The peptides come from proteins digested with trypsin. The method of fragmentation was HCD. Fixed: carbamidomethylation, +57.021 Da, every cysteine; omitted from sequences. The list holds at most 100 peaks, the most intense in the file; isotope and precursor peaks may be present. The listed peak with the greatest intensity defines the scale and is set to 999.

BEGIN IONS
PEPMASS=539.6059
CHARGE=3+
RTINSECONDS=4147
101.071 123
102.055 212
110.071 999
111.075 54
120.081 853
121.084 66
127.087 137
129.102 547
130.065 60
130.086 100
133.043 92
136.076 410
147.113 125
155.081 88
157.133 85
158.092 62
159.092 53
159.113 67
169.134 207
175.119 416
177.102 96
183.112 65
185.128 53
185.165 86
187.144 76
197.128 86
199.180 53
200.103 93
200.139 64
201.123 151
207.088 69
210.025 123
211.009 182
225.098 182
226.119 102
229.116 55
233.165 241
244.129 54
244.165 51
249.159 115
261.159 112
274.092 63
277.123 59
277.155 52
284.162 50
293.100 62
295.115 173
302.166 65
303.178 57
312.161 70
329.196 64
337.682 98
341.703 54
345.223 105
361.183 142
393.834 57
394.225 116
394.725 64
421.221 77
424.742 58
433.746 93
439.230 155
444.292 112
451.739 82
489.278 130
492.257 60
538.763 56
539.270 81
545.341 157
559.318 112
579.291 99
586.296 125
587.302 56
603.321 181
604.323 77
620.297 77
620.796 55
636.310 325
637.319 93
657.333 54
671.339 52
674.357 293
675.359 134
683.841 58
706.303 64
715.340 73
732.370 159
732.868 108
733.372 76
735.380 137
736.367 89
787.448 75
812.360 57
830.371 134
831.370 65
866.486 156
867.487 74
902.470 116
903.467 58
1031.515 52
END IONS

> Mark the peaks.
175.119 y1, 361.183 y3, 489.278 y4, 603.321 y5, 302.166 y5^2+, 674.357 y6, 337.682 y6^2+, 787.448 y7, 394.225 y7^2+, 902.470 y8, 451.739 y8^2+, 1031.515 y9, 225.098 b2, 439.230 b4, 586.296 b5, 715.340 b6, 830.371 b7, 158.092 y1-NH3, 657.333 y6-NH3, 207.088 b2-H2O, 421.221 b4-H2O, 812.360 b7-H2O, 620.297 b11-NH3^2+, 102.055 immonium E, 110.071 immonium H, 120.081 immonium F, 111.075 immonium H iso1, 121.084 immonium F iso1, 394.725 y7^2+ iso1, 587.302 b5 iso1, 604.323 y5 iso1, 620.796 b11-NH3^2+ iso1, 675.359 y6 iso1, 831.370 b7 iso1, 903.467 y8 iso1

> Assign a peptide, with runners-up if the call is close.
HSTIFEN(+0.98)LANKADR
Confidence: 0.99

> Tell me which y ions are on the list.
y1, y3, y4, y5, y6, y7, y8 and y9.